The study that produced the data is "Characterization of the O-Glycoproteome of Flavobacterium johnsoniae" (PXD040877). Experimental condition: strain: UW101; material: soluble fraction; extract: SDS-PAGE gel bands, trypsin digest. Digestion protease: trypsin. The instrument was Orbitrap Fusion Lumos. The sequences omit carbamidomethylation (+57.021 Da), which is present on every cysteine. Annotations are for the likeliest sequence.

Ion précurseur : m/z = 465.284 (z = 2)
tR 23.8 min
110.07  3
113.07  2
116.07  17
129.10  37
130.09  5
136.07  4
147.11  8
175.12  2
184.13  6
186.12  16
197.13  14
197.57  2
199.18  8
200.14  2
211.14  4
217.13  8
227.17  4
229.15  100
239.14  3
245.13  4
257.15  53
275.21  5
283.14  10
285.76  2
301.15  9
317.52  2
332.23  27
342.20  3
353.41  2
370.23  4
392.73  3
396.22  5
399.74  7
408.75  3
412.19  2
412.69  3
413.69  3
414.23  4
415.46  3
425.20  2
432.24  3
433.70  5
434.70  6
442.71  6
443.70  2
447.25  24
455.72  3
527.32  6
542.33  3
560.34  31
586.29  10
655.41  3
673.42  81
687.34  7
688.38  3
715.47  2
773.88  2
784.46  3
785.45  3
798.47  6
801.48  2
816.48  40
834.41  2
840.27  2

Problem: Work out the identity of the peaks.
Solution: 229.15 (a2), 673.42 (y6), 257.15 (b2), 816.48 (y7), 129.10 (y1-18), 560.34 (y5), 332.23 (y3), 447.25 (y4), 186.12 (GK internal), 301.15 (DGK internal), 199.18 (II-28 internal), 147.11 (y1), 399.74 (y7-18^2+), 798.47 (y7-18), 275.21 (y2), 130.09 (y1-17), 370.23 (b3), 414.23 (IDGK internal), 227.17 (II internal), 542.33 (y5-18), 342.20 (IID internal), 655.41 (y6-18), 408.75 (y7^2+), 239.14 (b2-18)

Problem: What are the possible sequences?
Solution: IE(me)IIDGKK
Reliability: very likely, 90%
Other possibilities: none in contention